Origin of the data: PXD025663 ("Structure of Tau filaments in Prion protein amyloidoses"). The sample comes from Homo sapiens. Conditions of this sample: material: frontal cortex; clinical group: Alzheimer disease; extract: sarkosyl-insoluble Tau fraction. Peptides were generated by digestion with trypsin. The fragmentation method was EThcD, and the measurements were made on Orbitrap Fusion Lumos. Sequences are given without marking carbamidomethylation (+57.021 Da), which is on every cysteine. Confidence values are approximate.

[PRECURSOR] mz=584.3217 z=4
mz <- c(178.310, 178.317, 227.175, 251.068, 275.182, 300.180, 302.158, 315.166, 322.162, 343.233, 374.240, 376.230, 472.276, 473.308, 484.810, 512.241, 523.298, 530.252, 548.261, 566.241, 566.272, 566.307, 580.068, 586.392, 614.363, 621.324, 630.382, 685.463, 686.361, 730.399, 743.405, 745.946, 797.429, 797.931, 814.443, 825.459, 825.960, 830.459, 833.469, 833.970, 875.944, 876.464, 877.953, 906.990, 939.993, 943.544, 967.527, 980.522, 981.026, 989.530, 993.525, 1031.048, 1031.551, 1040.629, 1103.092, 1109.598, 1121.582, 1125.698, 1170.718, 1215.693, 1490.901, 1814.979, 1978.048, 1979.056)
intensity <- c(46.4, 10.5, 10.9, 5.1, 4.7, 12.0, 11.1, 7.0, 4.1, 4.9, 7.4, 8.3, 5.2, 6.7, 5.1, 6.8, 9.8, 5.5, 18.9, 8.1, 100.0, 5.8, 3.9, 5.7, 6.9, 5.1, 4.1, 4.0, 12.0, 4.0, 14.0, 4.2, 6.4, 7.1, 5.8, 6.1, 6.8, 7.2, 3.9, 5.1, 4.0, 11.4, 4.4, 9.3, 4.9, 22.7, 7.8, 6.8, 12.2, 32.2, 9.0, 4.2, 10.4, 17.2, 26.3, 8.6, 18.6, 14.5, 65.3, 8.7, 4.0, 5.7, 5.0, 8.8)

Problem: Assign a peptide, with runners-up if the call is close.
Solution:
* TRTFYGLHQDFPSVVLVGLGK: confident, 99%

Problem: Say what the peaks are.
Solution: 989.530 (c17^2), 1103.092 (c20^2), 1121.582 (c9), 981.026 (z18^2+i), 686.361 (c5), 523.298 (c4), 906.990 (z17^2), 993.525 (c8), 1979.056 (c17+i), 1215.693 (z12+H), 376.230 (c3), 374.240 (y4), 980.522 (z18^2), 825.960 (z16^2+i), 473.308 (y5), 825.459 (z16^2), 586.392 (y6), 621.324 (b16^3), 484.810 (y10^2), 833.970 (y16^2+i), 1978.048 (c17), 343.233 (y7^2), 939.993 (c16^2), 275.182 (c2), 1031.048 (z19^2), 685.463 (y7), 580.068 (prec-NH3^4), 833.469 (y16^2)

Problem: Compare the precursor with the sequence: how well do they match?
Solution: The calculated m/z comes out at 584.3206, for an error of +1.9 ppm.

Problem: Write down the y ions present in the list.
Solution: y4, y5, y6, y7, y10 and y16.

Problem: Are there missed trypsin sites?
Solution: 1 missed, following R2.

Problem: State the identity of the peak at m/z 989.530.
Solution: m/z: 989.530 | Ion: c17^2 | Description: the first 17 residues (TRTFYGLHQDFPSVVLV), charge 2+